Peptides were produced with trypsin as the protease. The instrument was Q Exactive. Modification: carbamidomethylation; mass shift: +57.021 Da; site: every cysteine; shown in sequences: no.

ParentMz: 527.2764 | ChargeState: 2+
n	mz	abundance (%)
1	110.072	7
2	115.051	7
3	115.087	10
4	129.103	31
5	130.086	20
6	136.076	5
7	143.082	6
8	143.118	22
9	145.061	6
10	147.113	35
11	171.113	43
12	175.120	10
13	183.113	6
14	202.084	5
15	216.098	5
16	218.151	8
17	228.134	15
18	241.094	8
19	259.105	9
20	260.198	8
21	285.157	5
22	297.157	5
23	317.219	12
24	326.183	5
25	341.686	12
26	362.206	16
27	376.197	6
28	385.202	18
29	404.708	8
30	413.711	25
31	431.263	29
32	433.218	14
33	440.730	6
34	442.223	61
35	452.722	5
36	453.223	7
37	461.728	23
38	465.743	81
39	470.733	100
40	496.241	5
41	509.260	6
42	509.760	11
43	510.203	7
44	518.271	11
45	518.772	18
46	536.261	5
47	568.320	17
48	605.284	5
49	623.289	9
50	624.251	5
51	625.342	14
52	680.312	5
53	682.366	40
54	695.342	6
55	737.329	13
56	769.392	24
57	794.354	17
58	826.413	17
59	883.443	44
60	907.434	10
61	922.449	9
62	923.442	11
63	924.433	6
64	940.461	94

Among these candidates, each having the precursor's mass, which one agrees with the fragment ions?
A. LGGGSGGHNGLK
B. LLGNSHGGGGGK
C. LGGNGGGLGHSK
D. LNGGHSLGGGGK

A, LGGGSGGHNGLK. Matched b and y ions per candidate: 23 for A, 4 for B, 10 for C and 10 for D.

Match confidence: 99%
Assignments: 470.733 (y11(2+)), 940.461 (y11), 442.223 (y10(2+)), 883.443 (y10), 171.113 (b2), 682.366 (y7), 147.113 (y1), 129.103 (y1-18), 431.263 (y4), 413.711 (y9(2+)), 769.392 (y8), 461.728 (y11-18(2+)), 143.118 (a2), 130.086 (y1-17), 385.202 (y8(2+)), 826.413 (y9), 794.354 (b10), 568.320 (y5), 228.134 (b3), 625.342 (y6), 433.218 (y10-18(2+)), 737.329 (b9), 317.219 (y3), 341.686 (y7(2+)), 923.442 (y11-17), 518.271 (prec-18(2+)), 907.434 (b11), 922.449 (y11-18), 623.289 (b8), 259.105 (internal GGGS), 260.198 (y2), 404.708 (y9-18(2+)), 115.051 (internal GG), 110.072 (imm(H)), 376.197 (y8-18(2+)), 145.061 (internal GS), 285.157 (b4), 605.284 (b8-18), 202.084 (internal GGS)